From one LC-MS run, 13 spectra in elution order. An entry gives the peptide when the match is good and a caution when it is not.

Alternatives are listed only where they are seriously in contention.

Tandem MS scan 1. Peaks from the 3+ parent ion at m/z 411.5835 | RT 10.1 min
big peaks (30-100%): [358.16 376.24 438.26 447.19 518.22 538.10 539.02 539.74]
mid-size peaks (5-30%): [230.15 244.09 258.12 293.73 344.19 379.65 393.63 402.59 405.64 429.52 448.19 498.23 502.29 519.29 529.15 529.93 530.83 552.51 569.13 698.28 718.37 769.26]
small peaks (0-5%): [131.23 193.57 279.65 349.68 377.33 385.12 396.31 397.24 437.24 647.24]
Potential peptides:
1. [TMT6plex]-REAEAAK[TMT6plex] (prob. 0.99)
Marked peaks:
m/z 376.24: y1
m/z 447.19: y2
m/z 518.22: y3
m/z 647.24: y4
m/z 718.37: y5
m/z 193.57: b1 2+
m/z 258.12: b2 2+
m/z 293.73: b3 2+
m/z 393.63: b5 2+
m/z 429.52: b6 2+
m/z 498.23: b2-NH3
m/z 569.13: b3-NH3
m/z 698.28: b4-NH3
m/z 769.26: b5-NH3
m/z 358.16: a1 or b4 2+
m/z 405.64: precursor-H2O 3+
m/z 377.33: y1 M+1
m/z 448.19: y2 M+1
m/z 519.29: y3 M+1

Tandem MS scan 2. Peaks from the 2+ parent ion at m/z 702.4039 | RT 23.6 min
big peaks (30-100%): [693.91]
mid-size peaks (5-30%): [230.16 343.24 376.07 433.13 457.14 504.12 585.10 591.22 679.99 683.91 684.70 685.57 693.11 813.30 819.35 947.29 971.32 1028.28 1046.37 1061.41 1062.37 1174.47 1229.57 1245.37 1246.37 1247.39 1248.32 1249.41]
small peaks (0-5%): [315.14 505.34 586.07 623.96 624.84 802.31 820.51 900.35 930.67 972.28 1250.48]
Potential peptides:
1. [TMT6plex]-LNQNNSAGK[TMT6plex] (prob. 0.99)
Marked peaks:
m/z 376.07: y1
m/z 433.13: y2
m/z 504.12: y3
m/z 591.22: y4
m/z 819.35: y6
m/z 947.29: y7
m/z 1061.41: y8
m/z 343.24: b1
m/z 457.14: b2
m/z 585.10: b3
m/z 813.30: b5
m/z 900.35: b6
m/z 971.32: b7
m/z 1028.28: b8
m/z 802.31: y6-NH3
m/z 315.14: a1
m/z 693.11: precursor-H2O 2+
m/z 586.07: b3 M+1
m/z 820.51: y6 M+1
m/z 972.28: b7 M+1
m/z 1062.37: y8 M+1

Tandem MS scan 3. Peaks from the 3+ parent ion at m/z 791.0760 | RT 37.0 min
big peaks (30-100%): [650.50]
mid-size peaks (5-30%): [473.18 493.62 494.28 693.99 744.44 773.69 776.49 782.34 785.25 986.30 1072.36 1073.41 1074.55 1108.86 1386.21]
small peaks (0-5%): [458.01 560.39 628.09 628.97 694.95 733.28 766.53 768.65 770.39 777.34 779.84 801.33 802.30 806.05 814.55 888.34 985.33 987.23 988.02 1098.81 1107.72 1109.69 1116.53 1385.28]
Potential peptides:
1. [TMT6plex]-TASRPEDTPDSPSGPSSPK[TMT6plex] (prob. 0.90)
Marked peaks:
m/z 473.18: y2
m/z 560.39: y3
m/z 744.44: y5
m/z 801.33: y6
m/z 888.34: y7
m/z 1072.36: y9
m/z 986.30: b7
m/z 650.50: b10 2+
m/z 693.99: b11 2+
m/z 814.55: b14 2+
m/z 733.28: b12-H2O 2+
m/z 493.62: b7 2+ or y8 2+
m/z 785.25: precursor-H2O 3+
m/z 987.23: b7 M+1
m/z 1073.41: y9 M+1

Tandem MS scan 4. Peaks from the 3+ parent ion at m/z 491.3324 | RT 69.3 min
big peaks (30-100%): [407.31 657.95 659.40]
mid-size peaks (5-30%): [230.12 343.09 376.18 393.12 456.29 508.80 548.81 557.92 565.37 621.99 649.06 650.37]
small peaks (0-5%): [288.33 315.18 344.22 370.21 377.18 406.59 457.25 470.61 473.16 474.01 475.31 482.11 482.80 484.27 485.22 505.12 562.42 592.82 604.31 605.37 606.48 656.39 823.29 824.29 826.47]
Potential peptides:
1. [TMT6plex]-ILK[TMT6plex]PGEK[TMT6plex] (prob. 0.99)
Marked peaks:
m/z 376.18: y1
m/z 562.42: y3
m/z 659.40: y4
m/z 508.80: y5 2+
m/z 565.37: y6 2+
m/z 343.09: b1
m/z 456.29: b2
m/z 407.31: b3 2+
m/z 548.81: b6 2+
m/z 315.18: a1
m/z 377.18: y1 M+1
m/z 457.25: b2 M+1

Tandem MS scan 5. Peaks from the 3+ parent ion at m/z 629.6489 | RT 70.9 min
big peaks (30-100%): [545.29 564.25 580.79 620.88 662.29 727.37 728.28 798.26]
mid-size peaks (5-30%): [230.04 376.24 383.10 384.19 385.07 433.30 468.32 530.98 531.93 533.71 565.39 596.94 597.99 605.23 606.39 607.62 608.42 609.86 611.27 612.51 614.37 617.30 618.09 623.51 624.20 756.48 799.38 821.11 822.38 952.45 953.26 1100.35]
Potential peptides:
1. [TMT6plex]-NNYAEMHAYMGK[TMT6plex] (prob. 0.99)
Marked peaks:
m/z 376.24: y1
m/z 433.30: y2
m/z 564.25: y3
m/z 727.37: y4
m/z 798.26: y5
m/z 468.32: y6 2+
m/z 533.71: y7 2+
m/z 597.99: y8 2+
m/z 821.11: b5
m/z 952.45: b6
m/z 545.29: b7 2+
m/z 580.79: b8 2+
m/z 662.29: b9 2+
m/z 756.48: b11 2+
m/z 565.39: y3 M+1
m/z 728.28: y4 M+1
m/z 799.38: y5 M+1
m/z 953.26: b6 M+1

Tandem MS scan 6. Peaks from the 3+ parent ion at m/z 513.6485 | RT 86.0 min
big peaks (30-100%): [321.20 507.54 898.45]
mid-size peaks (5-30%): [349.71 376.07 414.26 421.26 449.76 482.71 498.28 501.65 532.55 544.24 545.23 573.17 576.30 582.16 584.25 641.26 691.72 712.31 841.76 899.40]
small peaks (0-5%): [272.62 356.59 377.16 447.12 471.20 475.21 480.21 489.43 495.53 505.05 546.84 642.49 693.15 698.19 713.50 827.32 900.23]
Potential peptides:
1. [TMT6plex]-IQLQEGPPAK[TMT6plex] (prob. 0.99)
Marked peaks:
m/z 376.07: y1
m/z 447.12: y2
m/z 544.24: y3
m/z 272.62: y3 2+
m/z 641.26: y4
m/z 321.20: y4 2+
m/z 698.19: y5
m/z 349.71: y5 2+
m/z 827.32: y6
m/z 414.26: y6 2+
m/z 471.20: b2
m/z 584.25: b3
m/z 712.31: b4
m/z 421.26: b5 2+
m/z 898.45: b6
m/z 449.76: b6 2+
m/z 498.28: b7 2+
m/z 546.84: b8 2+
m/z 582.16: b9 2+
m/z 573.17: b9-H2O 2+
m/z 507.54: precursor-H2O 3+
m/z 377.16: y1 M+1
m/z 545.23: y3 M+1
m/z 713.50: b4 M+1
m/z 899.40: b6 M+1

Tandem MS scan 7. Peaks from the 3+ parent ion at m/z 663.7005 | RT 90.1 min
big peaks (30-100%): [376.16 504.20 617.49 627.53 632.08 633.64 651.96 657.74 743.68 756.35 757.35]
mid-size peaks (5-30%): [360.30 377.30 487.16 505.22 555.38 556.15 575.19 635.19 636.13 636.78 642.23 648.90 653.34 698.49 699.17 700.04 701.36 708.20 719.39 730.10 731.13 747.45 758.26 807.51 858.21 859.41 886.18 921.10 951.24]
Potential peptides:
1. [TMT6plex]-VGLSAVPADAC[Carbamidomethyl]SGAQK[TMT6plex] (prob. 0.90)
Marked peaks:
m/z 376.16: y1
m/z 504.20: y2
m/z 575.19: y3
m/z 632.08: y4
m/z 719.39: y5
m/z 360.30: y5 2+
m/z 617.49: y10 2+
m/z 756.35: b6
m/z 556.15: b10 2+
m/z 636.13: b11 2+
m/z 708.20: b13 2+
m/z 743.68: b14 2+
m/z 807.51: b15 2+
m/z 487.16: y2-NH3
m/z 701.36: y5-H2O
m/z 657.74: precursor-H2O 3+
m/z 377.30: y1 M+1
m/z 505.22: y2 M+1

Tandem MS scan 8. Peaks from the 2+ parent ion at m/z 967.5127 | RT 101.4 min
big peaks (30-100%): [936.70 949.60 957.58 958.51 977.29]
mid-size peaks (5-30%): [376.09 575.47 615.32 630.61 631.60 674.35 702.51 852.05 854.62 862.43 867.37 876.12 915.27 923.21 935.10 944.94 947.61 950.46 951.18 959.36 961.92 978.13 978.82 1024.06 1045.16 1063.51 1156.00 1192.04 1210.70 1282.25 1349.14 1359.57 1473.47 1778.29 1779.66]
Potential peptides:
1. [TMT6plex]-SALNSC[Carbamidomethyl]DPWVQAK[TMT6plex] (prob. 0.99)
Marked peaks:
m/z 376.09: y1
m/z 575.47: y3
m/z 957.58: y6
m/z 615.32: b4
m/z 702.51: b5
m/z 862.43: b6
m/z 977.29: b7
m/z 1359.57: b10
m/z 674.35: y4 or a5
m/z 978.13: b7 M+1

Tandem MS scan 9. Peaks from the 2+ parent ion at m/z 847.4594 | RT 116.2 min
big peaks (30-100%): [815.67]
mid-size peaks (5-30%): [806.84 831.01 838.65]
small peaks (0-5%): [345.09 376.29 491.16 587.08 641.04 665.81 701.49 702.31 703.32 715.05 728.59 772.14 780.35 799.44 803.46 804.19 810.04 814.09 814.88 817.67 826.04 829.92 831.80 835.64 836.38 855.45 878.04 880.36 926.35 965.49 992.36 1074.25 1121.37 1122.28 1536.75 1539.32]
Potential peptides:
1. [TMT6plex]-DLEDEVQM[Oxidation]LK[TMT6plex] (prob. 0.90)
Marked peaks:
m/z 376.29: y1
m/z 992.36: y6
m/z 702.31: b4
m/z 838.65: precursor-H2O 2+
m/z 703.32: b4 M+1

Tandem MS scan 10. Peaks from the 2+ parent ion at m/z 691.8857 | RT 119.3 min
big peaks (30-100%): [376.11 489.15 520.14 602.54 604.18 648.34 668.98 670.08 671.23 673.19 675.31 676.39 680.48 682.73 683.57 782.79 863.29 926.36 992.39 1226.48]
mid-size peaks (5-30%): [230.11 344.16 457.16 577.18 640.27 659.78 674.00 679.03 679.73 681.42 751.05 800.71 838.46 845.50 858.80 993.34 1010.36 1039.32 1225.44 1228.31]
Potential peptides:
1. [TMT6plex]-NLFSATFPTR (prob. 0.99)
Marked peaks:
m/z 520.14: y4
m/z 926.36: y8
m/z 1039.32: y9
m/z 344.16: b1
m/z 457.16: b2
m/z 604.18: b3
m/z 863.29: b6
m/z 1010.36: b7
m/z 673.19: b4-H2O
m/z 845.50: b6-H2O
m/z 992.39: b7-H2O
m/z 682.73: precursor-H2O 2+
m/z 993.34: b7-H2O M+1

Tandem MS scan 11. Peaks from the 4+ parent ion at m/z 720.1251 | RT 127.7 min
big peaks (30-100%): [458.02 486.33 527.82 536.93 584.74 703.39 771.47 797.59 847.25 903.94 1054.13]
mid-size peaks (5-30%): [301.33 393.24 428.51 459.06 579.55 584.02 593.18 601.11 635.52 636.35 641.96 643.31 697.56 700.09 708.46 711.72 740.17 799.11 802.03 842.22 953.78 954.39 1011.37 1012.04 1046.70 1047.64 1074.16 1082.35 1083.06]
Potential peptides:
1. [TMT6plex]-FSHLAADTIVNGAATSHLAPTDPADR (prob. 0.98)
Marked peaks:
m/z 458.02: y4
m/z 771.47: y7
m/z 842.22: y8
m/z 711.72: y14 2+
m/z 740.17: y15 2+
m/z 797.59: y16 2+
m/z 847.25: y17 2+
m/z 903.94: y18 2+
m/z 953.78: y19 2+
m/z 636.35: y19 3+
m/z 1011.37: y20 2+
m/z 1046.70: y21 2+
m/z 1082.35: y22 2+
m/z 601.11: b3
m/z 301.33: b3 2+
m/z 393.24: b5 2+
m/z 428.51: b6 2+
m/z 486.33: b7 2+
m/z 536.93: b8 2+
m/z 593.18: b9 2+
m/z 700.09: b11 2+
m/z 1054.13: b19 2+
m/z 459.06: y4 M+1

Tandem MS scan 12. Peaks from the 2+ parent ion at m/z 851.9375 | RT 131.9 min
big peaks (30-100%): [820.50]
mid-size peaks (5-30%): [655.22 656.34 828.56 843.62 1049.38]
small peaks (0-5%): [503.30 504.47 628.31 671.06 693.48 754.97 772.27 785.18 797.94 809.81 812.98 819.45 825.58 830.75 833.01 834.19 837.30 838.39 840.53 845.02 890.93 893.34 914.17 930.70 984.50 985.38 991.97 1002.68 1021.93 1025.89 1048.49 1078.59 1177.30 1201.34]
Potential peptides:
1. [TMT6plex]-SADM[Oxidation]VALDGFLYR (prob. 0.55)
2. [TMT6plex]-SADM[Oxidation]VALDGFIYR (prob. 0.10)
The I/L forms fit the peaks equally well.
Marked peaks for the first candidate:
m/z 655.22: y5
m/z 503.30: b3
m/z 820.50: b6
m/z 1048.49: b8

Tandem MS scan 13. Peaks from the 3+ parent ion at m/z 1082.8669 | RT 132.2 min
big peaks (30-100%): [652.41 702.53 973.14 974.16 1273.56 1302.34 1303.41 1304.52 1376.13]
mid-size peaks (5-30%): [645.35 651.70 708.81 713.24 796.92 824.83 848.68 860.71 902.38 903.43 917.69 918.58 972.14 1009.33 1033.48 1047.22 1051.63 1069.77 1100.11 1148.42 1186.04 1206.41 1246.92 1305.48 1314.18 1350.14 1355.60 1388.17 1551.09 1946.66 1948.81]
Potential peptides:
1. [TMT6plex]-DEGGNDQSSLASC[Carbamidomethyl]PALIPSTDSLGPGDK[TMT6plex] (prob. 0.90)
Marked peaks:
m/z 645.35: y4
m/z 702.53: y5
m/z 902.38: y7
m/z 1303.41: b11
m/z 824.83: b14 2+
m/z 973.14: b17 2+
m/z 1273.56: y23 2+ or b23 2+
m/z 1304.52: b11 M+1

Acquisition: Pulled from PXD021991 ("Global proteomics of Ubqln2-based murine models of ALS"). Organisms in this study: Homo sapiens and Mus musculus. Experimental condition: material: hippocampus; tmt channels: Ubqln2 knockout and wild type littermates mixed; method: TMT10-plex SPS-MS3, Orbitrap Fusion; fraction: 9. The peptides result from digestion with trypsin. Peptides were fragmented with CID. MS2 resolution: low (0.5 m/z tolerance).